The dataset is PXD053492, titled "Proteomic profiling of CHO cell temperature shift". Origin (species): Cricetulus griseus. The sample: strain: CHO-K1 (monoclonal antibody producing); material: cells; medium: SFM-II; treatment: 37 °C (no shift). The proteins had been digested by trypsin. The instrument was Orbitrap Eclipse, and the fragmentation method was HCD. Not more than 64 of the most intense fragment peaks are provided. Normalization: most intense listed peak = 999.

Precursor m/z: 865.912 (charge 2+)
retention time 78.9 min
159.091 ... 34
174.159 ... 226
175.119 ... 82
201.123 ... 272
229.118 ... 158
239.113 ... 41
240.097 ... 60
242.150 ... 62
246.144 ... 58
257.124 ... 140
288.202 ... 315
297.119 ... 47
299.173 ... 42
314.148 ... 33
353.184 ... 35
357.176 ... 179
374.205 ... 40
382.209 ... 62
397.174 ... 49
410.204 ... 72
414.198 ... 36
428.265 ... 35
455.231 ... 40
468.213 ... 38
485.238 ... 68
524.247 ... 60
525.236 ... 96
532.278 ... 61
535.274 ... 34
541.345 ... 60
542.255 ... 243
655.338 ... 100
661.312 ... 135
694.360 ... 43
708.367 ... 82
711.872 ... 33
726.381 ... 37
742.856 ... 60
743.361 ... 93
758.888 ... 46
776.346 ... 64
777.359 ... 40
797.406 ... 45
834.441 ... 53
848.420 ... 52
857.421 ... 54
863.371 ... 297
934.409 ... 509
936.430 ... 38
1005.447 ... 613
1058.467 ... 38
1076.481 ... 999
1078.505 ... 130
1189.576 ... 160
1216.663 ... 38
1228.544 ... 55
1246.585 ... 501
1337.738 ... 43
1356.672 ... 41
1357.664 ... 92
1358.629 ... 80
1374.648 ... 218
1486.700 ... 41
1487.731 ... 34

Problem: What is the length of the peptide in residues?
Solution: Peptide length = 16 residues.

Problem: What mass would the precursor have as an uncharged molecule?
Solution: 1729.809 Da, which is the difference m/z − 1.00728 multiplied by 2.

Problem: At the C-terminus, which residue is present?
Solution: Arginine [R].

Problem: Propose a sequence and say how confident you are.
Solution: DLQQGIAAASDEEDLR (prob. 0.99)

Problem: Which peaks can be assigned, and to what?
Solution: 175.119 -> y1; 201.123 -> a2; 229.118 -> b2; 242.150 -> int(LQ); 257.124 -> int(QQ); 288.202 -> y2; 299.173 -> int(QGI); 314.148 -> int(QQG); 357.176 -> b3; 468.213 -> b4-17; 485.238 -> b4; 524.247 -> b5-18; 525.236 -> b5-17; 532.278 -> y4; 542.255 -> b5; 655.338 -> b6; 661.312 -> y5; 708.367 -> b7-18; 726.381 -> b7; 742.856 -> y14-18^2; 743.361 -> y14-18^2 isotope; 776.346 -> y6; 797.406 -> b8; 863.371 -> y7; 934.409 -> y8; 1005.447 -> y9; 1058.467 -> y10-18; 1076.481 -> y10; 1189.576 -> y11; 1246.585 -> y12; 1374.648 -> y13

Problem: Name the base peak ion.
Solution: m/z 1076.481, ion y10, the last 10 residues (AAASDEEDLR), charge 1+.

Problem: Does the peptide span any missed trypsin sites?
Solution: The peptide contains none.

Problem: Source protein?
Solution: Protein kinase C and casein kinase II substrate protein 3 (Pacsin3, G3GYK0), residues 267 to 282.